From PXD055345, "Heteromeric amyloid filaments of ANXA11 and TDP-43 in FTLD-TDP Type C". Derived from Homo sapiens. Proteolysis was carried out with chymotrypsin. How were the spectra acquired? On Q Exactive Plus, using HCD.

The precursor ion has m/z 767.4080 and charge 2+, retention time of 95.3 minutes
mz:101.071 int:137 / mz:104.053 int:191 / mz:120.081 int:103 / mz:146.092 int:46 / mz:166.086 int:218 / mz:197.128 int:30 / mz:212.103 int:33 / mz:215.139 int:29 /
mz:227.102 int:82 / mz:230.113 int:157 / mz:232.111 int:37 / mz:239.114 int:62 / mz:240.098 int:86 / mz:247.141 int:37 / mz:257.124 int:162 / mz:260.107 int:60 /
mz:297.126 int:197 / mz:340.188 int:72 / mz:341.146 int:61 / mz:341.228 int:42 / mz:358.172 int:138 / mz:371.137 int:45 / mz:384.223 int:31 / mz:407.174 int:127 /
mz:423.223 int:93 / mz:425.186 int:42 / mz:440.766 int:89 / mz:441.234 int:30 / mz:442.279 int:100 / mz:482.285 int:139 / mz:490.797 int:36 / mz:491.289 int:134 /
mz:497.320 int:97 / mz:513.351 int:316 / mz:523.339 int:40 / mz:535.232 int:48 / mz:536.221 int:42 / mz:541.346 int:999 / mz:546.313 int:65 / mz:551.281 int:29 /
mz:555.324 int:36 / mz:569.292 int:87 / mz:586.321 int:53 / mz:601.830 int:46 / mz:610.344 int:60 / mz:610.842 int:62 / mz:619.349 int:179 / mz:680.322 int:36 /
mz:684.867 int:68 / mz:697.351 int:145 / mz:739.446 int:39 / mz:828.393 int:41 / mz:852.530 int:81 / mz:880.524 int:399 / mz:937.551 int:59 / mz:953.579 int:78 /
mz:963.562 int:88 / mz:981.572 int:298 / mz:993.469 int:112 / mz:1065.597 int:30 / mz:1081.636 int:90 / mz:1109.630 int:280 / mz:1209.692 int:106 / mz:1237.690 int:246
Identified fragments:
166.09 y1+ +F
297.13 y2+ +M
425.19 y3+ +Q
993.47 y8+
341.23 b3+ +RAL
442.28 b4+ +T
541.35 b5+ +V
384.22 b7++ +PE
880.52 b8+ +L
440.77 b8++
981.57 b9+ +T
491.29 b9++
1109.63 b10+ +Q
555.32 b10++
1237.69 b11+ +Q
619.35 b11++
684.87 b12++ +M
407.17 y3-H2O+
535.23 y4-H2O+
536.22 y4-NH3+
523.34 b5-H2O+
963.56 b9-H2O+
482.29 b9-H2O++
546.31 b10-H2O++
610.34 b11-H2O++
513.35 a5+
852.53 a8+
953.58 a9+
1081.64 a10+
1209.69 a11+
197.13 int VP
212.10 int TQ-H2O
215.14 int LT
227.10 int PE
230.11 int TQ
232.11 int QM-CO
257.12 int QQ
260.11 int QM
340.19 int PEL
358.17 int TQQ
441.23 int PELT
569.29 int PELTQ
697.35 int PELTQQ
101.07 immonium Q
104.05 immonium M
120.08 immonium F
610.84 b11-H2O++ isotope
Proposed sequence: RALTVPELTQQMF [confident]
Modifications: none
Elemental formula: C68H112N18O20S
Mass error: -0.4 ppm
Explained intensity: 88%
Cleavages seen: 9 of 12
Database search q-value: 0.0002
Observed mass: 1532.801 Da
Order not shown by the fragments: R1-L3, P6-E7